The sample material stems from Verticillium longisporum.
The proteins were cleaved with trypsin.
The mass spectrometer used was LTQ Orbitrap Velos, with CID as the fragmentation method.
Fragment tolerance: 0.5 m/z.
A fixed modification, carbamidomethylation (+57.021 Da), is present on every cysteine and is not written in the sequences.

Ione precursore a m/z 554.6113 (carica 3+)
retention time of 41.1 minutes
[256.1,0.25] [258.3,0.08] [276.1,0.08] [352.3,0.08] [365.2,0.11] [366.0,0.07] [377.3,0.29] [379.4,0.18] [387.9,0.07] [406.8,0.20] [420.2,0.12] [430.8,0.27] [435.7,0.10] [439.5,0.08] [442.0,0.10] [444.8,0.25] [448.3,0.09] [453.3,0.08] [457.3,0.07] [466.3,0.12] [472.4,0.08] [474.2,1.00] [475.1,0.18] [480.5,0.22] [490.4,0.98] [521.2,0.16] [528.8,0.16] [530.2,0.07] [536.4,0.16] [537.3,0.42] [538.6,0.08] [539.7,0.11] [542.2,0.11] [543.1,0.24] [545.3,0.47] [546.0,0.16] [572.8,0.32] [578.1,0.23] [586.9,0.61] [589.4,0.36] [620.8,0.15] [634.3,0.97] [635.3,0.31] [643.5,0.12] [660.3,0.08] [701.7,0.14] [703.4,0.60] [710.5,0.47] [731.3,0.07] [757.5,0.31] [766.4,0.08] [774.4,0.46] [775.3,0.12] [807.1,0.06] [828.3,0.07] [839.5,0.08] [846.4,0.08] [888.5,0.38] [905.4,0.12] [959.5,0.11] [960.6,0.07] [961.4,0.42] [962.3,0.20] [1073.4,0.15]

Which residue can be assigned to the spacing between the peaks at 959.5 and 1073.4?
The interval measures 113.9 and matches asparagine (N), residue mass 114.0.

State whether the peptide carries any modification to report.
The answer is no.

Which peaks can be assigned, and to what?
y(2) +EK	276.1
y(3) +T	377.3
y(4) +I	490.4
y(5) +V	589.4
y(6) +N	703.4
y(6)++	352.3
y(7) +A	774.4
y(7)++	387.9
y(8) +M	905.4
y(8)++	453.3
y(12)++	710.5
y(12)+++	474.2
b(6)	757.5
b(7) +M	888.5
b(8) +A	959.5
b(8)++	480.5
b(9) +N	1073.4
b(9)++	537.3
b(10)++ +V	586.9
b(11)++ +I	643.5
y(2)-H2O	258.3
b(6)++ or y(7)-NH3++	379.4
b(8) isotope	960.6

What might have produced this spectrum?
LEYHDVMANVITEK (99%)

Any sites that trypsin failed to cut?
Zero missed sites.

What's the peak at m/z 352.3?
m/z: 352.3 | Ion: y(6)++ | Description: the last 6 residues (NVITEK), charge 2+

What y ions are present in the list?
y2, y3, y4, y5, y6, y7, y8 and y12.